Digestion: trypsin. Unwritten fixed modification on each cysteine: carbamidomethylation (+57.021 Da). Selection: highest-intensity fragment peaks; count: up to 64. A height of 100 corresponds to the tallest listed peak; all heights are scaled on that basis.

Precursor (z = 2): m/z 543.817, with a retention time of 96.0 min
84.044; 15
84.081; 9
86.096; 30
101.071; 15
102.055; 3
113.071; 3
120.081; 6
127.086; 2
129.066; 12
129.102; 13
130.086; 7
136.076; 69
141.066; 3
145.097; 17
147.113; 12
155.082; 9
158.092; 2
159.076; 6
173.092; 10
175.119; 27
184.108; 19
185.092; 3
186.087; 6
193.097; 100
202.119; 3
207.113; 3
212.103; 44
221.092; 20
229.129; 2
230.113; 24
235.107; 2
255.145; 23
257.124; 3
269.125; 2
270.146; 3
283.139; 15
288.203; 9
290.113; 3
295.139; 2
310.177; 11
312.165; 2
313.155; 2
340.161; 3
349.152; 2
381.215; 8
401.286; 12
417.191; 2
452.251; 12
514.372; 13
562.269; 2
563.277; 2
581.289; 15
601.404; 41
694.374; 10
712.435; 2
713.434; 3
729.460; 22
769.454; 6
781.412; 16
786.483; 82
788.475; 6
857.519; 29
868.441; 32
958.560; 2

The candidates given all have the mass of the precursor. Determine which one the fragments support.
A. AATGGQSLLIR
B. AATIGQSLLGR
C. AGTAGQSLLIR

Option C.

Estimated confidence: 99%
Annotated peaks: 786.483: y7 | 212.103: b3-H2O | 601.404: y5 | 86.096: imm L/I | 857.519: y8 | 175.119: y1 | 230.113: b3 | 729.460: y6 | 145.097: int TA-CO | 781.412: b9-H2O | 84.044: imm Q-NH3 | 283.139: b4-H2O | 101.071: a2 | 514.372: y4 | 129.066: b2 | 401.286: y3 | 173.092: int TA | 155.082: int TA-H2O | 288.203: y2 | 159.076: int GT | 769.454: y7-NH3 | 186.087: int GQ | 257.124: int AGQ | 141.066: int GT-H2O | 340.161: b5-H2O | 202.119: a3 | 958.560: y9 | 158.092: y1-NH3 | 712.435: y6-NH3
Likely also present: GYSSLEAAYK/2 at m/z 544.77, with 147.113: y1 | 221.092: b2 | 310.177: y2 | 381.215: y3 | 452.251: y4 | 581.289: y5 | 694.374: y6 | 868.441: y8